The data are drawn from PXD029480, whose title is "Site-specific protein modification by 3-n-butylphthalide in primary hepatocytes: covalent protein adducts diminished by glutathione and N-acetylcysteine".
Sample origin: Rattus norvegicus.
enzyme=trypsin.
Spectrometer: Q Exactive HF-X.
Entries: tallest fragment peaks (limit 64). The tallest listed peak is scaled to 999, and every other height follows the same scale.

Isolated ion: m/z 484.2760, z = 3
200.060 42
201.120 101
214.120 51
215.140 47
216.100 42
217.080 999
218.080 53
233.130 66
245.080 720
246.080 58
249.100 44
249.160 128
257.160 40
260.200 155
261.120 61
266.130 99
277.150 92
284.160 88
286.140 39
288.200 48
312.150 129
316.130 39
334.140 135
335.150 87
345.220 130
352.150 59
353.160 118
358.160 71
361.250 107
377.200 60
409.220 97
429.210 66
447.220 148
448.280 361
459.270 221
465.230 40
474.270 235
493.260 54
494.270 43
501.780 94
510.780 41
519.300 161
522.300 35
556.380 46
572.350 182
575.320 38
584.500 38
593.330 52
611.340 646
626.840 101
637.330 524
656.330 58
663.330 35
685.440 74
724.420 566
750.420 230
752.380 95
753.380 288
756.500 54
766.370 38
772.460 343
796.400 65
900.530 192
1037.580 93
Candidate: VVSQHQSLLGNIR
Conf.: very high, 99%
Next best: none
Molecular formula: C62H107N21O19; Precursor error: +0.7 ppm; Backbone bonds with an ion: 8 of 12; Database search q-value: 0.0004; Peptide ends: one end was not made by the enzyme
Annotation: 288.200 (y2); 459.270 (y4); 510.780 (y9-NH3++); 519.300 (y9++); 572.350 (y5); 626.840 (y11++); 685.440 (y6); 766.370 (b7); 772.460 (y7); 900.530 (y8); 1037.580 (y9)